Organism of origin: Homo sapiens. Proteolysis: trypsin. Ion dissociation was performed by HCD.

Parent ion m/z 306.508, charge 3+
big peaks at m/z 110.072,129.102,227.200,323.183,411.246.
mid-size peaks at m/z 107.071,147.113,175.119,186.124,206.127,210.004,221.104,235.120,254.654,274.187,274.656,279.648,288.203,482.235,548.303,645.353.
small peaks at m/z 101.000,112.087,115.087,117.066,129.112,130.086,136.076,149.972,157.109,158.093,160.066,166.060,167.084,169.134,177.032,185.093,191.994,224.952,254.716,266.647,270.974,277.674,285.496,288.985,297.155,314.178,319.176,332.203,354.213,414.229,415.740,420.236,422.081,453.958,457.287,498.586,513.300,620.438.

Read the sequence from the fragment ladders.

Precursor at m/z 306.508 and 3+, hence neutral mass 916.502 Da.

y ions: C-terminus first, starting mass water plus a proton (19.018):
y1 175.119: +156.101 = R
y2 274.187: +99.068 = V
y3 411.246: +137.059 = H
y4 548.303: +137.057 = H
y5 645.353: +97.050 = P
MH+ minus the last y ion: 272.16 = an unread stretch

Putting the steps together: [272.16]PHHVR. This is not a full sequence.

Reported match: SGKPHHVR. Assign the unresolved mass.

272.16 Da is SGK, whose residues add up to 272.148.
Whole peptide: calculated 916.499 Da, measured 916.502.

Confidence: firm
Fragment ions:
110.072	immonium H
112.087	immonium R-NH3
117.066	a2
129.112	immonium R
157.109	y1-H2O
158.093	y1-NH3
175.119	y1
206.127	y3 2+
274.187	y2
274.656	y4 2+
323.183	y5 2+
411.246	y3
415.740	y7 2+
420.236	int. GKPH
548.303	y4
645.353	y5